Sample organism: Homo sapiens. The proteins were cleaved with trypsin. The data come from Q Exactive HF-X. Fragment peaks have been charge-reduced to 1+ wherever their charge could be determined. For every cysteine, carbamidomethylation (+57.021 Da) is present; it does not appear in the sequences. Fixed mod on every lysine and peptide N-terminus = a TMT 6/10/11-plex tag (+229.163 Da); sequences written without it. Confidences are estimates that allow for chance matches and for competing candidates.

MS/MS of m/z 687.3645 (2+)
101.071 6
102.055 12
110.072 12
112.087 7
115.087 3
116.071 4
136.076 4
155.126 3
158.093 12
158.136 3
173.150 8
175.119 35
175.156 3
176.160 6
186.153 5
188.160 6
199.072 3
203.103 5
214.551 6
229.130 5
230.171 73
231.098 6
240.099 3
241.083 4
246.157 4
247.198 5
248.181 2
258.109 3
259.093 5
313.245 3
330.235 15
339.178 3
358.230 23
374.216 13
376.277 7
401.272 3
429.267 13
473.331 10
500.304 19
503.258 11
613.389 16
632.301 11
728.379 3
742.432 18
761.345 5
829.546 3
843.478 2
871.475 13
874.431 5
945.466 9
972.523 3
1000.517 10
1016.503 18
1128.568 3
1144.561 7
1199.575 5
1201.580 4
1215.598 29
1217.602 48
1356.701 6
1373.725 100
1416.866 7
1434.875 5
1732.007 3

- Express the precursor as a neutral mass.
  The expression (m/z − 1.00728) × 2 evaluates to 1372.714 Da.

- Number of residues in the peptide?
  Residue count: 10.

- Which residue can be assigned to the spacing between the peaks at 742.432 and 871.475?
  The gap amounts to 129.043; the matching residue is glutamate (E) at residue mass 129.043.

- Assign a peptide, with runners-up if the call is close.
  QAALEEEQAR (firm)

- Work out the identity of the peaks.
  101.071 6 Imm-Q
102.055 12 Imm-E
110.072 12 ?
112.087 7 Imm-R-NH3
115.087 3 ?
116.071 4 ?
136.076 4 ?
155.126 3 ?
158.093 12 y1-NH3
158.136 3 ?
173.150 8 ?
175.119 35 y1
175.156 3 ?
176.160 6 ?
186.153 5 ?
188.160 6 ?
199.072 3 ?
203.103 5 ?
214.551 6 ?
229.130 5 y2-NH3
230.171 73 cleaved tag
231.098 6 ?
240.099 3 ?
241.083 4 ?
246.157 4 y2
247.198 5 ?
248.181 2 ?
258.109 3 ?
259.093 5 ?
313.245 3 ?
330.235 15 a1
339.178 3 ?
358.230 23 b1
374.216 13 y3
376.277 7 ?
401.272 3 a2
429.267 13 b2
473.331 10 ?
500.304 19 b3
503.258 11 y4
613.389 16 b4
632.301 11 y5
728.379 3 ?
742.432 18 b5
761.345 5 y6
829.546 3 ?
843.478 2 a6
871.475 13 b6
874.431 5 y7
945.466 9 y8
972.523 3 a7
1000.517 10 b7
1016.503 18 y9
1128.568 3 b8
1144.561 7 ?
1199.575 5 ?
1201.580 4 ?
1215.598 29 ?
1217.602 48 ?
1356.701 6 ?
1373.725 100 parent
1416.866 7 ?
1434.875 5 ?
1732.007 3 ?